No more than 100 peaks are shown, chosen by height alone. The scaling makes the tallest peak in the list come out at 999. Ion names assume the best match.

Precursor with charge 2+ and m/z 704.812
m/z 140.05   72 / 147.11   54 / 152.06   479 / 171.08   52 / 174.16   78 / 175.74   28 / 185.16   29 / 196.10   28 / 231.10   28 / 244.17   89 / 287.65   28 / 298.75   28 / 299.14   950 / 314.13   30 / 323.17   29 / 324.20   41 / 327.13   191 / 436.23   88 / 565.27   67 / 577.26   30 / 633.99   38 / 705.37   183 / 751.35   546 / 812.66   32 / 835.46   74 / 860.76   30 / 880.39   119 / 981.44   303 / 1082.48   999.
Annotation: 436.23 = y3 +NFR | 565.27 = y4 +E | 751.35 = y5 +W | 880.39 = y6 +E | 981.44 = y7 +T | 1082.48 = y8 +T | 327.13 = b2 +YY | 299.14 = a2 | 231.10 = internal TE
Ranking:
* YYTTEWENFR (prob. 99%)
Formula: C66H85N15O20
Calculated monoisotopic mass: 1407.6095 Da
Share of listed intensity explained: 69%
Source protein: Cullin-1 (cul-1, Q17389)
Protein positions: 114-123
Taxon: Caenorhabditis elegans
Neutral mass: 1407.609 Da

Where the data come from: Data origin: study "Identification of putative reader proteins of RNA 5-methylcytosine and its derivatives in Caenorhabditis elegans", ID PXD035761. The biological source of the sample is Caenorhabditis elegans. Sample details: material: whole worm lysate, RNA bait pulldown; time: gravid adult; medium: NGM plates with E. coli HB101. Proteins were cut into peptides with trypsin. These spectra were measured on Q Exactive. Multiply charged fragments may be listed at their singly charged m/z, since the data were charge-deconvoluted.